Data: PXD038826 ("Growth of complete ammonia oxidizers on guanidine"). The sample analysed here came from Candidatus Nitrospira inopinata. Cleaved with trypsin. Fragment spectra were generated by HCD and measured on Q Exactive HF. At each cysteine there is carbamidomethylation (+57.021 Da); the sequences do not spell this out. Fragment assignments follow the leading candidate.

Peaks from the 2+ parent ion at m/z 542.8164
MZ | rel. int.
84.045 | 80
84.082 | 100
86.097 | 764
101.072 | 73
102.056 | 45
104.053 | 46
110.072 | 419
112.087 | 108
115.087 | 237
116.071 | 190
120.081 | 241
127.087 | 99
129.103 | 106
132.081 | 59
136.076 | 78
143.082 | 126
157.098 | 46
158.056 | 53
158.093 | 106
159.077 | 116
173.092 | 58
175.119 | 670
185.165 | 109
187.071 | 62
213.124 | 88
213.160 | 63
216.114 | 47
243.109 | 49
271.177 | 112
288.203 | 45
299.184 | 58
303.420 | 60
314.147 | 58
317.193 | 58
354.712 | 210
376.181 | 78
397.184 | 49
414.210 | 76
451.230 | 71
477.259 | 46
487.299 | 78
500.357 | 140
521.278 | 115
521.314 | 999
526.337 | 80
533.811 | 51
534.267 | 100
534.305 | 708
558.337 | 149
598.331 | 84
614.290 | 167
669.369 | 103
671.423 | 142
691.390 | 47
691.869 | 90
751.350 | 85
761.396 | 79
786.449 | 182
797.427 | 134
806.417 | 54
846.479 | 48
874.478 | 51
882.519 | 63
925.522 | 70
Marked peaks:
mz,ion
84.045,Q-NH3 immonium
86.097,L/I immonium
101.072,Q immonium
112.087,R-NH3 immonium
115.087,a1+
143.082,b1+
158.093,y1-NH3+
175.119,y1+
271.177,y2-NH3+
288.203,y2+
299.184,b2+
397.184,b3-NH3+
414.210,b3+
487.299,y4+
533.811,precursor-H2O++
534.305,precursor-NH3++
558.337,y5+
598.331,b5+
669.369,b6+
671.423,y6+
786.449,y7+
797.427,b7+
925.522,y8-NH3+
Sequence: [Carbamyl]-VRDLAAQIR
Assignment confidence: 85%
Competing matches: something unlisted, probability 15%
Chemical formula: C45H81N17O14 | Calculated monoisotopic mass: 1083.6149 Da | Bond coverage: 8 of 8 | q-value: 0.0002 | Organism: Candidatus Nitrospira | Precursor neutral mass: 1083.618 Da | Order not fixed by the main ion series: none